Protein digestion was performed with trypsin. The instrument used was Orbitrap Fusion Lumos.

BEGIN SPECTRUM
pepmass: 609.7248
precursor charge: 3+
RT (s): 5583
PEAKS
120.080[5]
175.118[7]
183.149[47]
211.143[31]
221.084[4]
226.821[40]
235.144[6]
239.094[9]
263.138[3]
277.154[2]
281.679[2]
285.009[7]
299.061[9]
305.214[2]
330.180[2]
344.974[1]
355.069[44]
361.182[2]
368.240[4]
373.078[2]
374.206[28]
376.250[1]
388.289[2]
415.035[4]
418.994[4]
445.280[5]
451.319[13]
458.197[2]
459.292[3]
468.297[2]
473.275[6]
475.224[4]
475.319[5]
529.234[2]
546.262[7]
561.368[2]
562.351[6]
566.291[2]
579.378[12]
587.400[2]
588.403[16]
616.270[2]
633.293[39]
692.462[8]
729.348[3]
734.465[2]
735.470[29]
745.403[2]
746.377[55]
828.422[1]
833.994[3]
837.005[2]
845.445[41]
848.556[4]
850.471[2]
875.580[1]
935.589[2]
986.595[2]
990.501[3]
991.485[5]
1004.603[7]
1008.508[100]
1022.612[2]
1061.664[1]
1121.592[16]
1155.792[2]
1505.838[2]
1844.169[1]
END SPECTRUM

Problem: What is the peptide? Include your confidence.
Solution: (tmtpro)-GILFISSLIQK(tmtpro)
Estimated confidence: 99%
Other contenders: none found

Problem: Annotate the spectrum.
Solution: Imm-F at 120.08, y2-NH3++ at 281.68, tag ion at 305.21, y1 at 451.32, b2 at 475.32, y2-H2O at 561.37, y2-NH3 at 562.35, y2 at 579.38, b3 at 588.40, y3 at 692.46, b4 at 735.47, b5 at 848.56, b6 at 935.59, b7-H2O at 1004.60, b7 at 1022.61

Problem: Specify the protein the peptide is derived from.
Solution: Na+/H+ antiporter (Bd2585, Q6MK29), residues 108 to 118.

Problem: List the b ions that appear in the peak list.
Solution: b2, b3, b4, b5, b6 and b7.

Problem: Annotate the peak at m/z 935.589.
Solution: That's b6 at m/z 935.589, in other words the first 6 residues (GILFIS), charge 1+.

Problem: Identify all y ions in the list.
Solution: y1, y2 and y3.